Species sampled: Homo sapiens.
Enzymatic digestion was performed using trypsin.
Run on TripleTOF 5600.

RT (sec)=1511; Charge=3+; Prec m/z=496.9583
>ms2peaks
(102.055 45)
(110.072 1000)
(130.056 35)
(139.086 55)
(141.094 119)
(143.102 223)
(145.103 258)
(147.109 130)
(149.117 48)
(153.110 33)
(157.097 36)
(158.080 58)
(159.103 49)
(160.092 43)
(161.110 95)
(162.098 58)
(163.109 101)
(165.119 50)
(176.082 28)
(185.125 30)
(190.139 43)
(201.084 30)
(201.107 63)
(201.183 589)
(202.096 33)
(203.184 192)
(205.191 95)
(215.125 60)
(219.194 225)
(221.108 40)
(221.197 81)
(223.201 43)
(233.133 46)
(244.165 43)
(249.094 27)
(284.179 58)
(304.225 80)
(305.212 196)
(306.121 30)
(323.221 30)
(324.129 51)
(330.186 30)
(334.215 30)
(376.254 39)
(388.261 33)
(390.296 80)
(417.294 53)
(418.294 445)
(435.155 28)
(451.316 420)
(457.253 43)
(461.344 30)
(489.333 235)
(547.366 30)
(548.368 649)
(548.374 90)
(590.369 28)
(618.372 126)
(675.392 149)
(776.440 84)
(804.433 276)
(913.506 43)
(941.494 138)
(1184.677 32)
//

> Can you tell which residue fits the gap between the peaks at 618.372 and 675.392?
gap=57.020; residue=glycine (G); residue mass=57.021

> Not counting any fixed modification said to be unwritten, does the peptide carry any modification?
Yes, the peptide bears an iTRAQ 8-plex tag on the N-terminus and an iTRAQ 8-plex tag on K8.

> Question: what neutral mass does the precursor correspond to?
From (m/z − 1.00728) × 3 we get 1487.853 Da.

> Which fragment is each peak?
y1 +K[iTRAQ8plex] at 451.316 | y2 +P at 548.368 | b1 +[iTRAQ8plex]-I at 418.294 | b2 +A at 489.333 | b3 +E at 618.372 | b4 +G at 675.392 | b5 +E at 804.433 | b6 +H at 941.494 | a1 at 390.296 | a5 at 776.440 | int. AE at 201.084 | int. GEH-H2O at 306.121 | int. GEH at 324.129 | Imm-E at 102.055 | Imm-H at 110.072 | whole tag at 305.212

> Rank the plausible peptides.
[iTRAQ8plex]-IAEGEHPK[iTRAQ8plex]
Certainty: high, 99%

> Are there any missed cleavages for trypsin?
No.